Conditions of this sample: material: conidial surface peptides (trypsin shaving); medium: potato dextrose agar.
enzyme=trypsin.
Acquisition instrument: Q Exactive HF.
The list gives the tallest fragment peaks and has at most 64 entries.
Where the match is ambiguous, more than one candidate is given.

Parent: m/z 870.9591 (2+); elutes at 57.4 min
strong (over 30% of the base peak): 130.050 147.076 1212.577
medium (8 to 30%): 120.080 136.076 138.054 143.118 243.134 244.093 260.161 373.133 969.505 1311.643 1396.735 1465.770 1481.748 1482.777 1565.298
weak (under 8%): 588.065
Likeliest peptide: NEELIRVDQDVLGLQ, confident
Modified residues: none; Precursor mass error: -1.0 ppm; Intensity explained: 77%; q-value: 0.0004; From protein: Probable alpha-galactosidase A (aglA, Q4WVZ3); Order not fixed by the main ion series: N1-E2, L4-D8, Q9-D10, L12-G13
Ions assigned:
y1+ +Q	147.08
y2+ +L	260.16
b2+ +NE	244.09
b3+ +E	373.13
b8+	969.51
b10+ +QD	1212.58
b11+ +V	1311.64
b13+ +LG	1481.75
y1-NH3+	130.05
y2-NH3+	243.13